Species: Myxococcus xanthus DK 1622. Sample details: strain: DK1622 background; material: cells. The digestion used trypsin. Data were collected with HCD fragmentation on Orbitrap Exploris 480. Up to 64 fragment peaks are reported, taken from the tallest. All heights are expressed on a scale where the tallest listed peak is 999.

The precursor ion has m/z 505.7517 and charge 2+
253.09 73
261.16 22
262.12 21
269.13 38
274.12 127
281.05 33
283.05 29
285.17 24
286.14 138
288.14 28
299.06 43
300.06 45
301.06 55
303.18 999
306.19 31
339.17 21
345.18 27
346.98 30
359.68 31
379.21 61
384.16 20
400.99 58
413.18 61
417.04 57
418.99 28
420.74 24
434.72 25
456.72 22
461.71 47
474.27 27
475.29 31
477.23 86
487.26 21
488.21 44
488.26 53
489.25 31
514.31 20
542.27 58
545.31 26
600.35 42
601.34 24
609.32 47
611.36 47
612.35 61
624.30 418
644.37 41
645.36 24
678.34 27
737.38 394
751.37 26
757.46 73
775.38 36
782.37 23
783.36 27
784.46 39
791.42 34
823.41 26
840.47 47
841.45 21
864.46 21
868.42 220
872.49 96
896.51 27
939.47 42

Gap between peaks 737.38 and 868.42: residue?
The gap is 131.04, which matches methionine (M), residue mass 131.04.

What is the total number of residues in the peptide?
Number of residues: 9.

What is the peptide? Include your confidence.
  AAMLFNESK (confidence 0.99)

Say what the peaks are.
274.12 is b3; 345.18 is y3-H2O; 434.72 is y7 2+; 477.23 is y4; 624.30 is y5; 737.38 is y6; 868.42 is y7; 939.47 is y8

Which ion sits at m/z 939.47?
Peak m/z 939.47 -> y8: the last 8 residues (AMLFNESK), charge 1+.

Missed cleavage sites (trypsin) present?
There are none.

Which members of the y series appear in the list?
y4, y5, y6, y7 and y8.

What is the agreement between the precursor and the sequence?
We calculate m/z 505.7524, so the error is -1.4 ppm.